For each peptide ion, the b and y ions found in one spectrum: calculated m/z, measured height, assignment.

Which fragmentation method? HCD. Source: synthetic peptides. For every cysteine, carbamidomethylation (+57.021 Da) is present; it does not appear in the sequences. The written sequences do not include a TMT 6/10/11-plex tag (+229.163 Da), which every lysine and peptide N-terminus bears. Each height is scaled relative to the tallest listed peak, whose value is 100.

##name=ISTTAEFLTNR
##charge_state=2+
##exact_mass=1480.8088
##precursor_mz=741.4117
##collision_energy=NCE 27
MZ	Abund	assignment
175.119	34	y1
289.162	6	y2
343.254	100	b1
430.286	22	b2
531.334	11	b3
632.382	9	b4
650.362	59	y5
703.419	16	b5
779.405	12	y6
832.461	60	b6
850.442	19	y7
951.489	12	y8
979.530	25	b7
1052.537	14	y9
1092.614	16	b8
1139.569	70	y10
END

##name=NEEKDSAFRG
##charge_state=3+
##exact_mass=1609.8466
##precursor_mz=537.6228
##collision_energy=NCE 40
MZ	Abund	assignment
232.140	8	y2
344.213	13	b1
379.209	4	y3
450.246	7	y4
473.256	20	b2
480.282	10	b4++
505.285	8	y7++
537.278	100	y5
537.795	66	b5++
569.806	12	y8++
581.311	36	b6++
602.298	13	b3
616.830	30	b7++
652.305	7	y6
690.364	17	b8++
END

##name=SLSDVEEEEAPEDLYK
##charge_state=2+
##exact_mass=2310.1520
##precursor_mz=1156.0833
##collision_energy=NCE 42
MZ	Abund	assignment
317.202	44	b1
376.276	40	y1
430.286	20	b2
517.318	15	b3
539.339	25	y2
632.345	100	b4
652.423	25	y3
731.414	17	b5
767.450	6	y4
860.456	20	b6
896.493	1	y5
989.499	13	b7
993.545	14	y6
1064.583	4	y7
1118.542	11	b8
1247.584	7	b9
1318.621	3	b10
END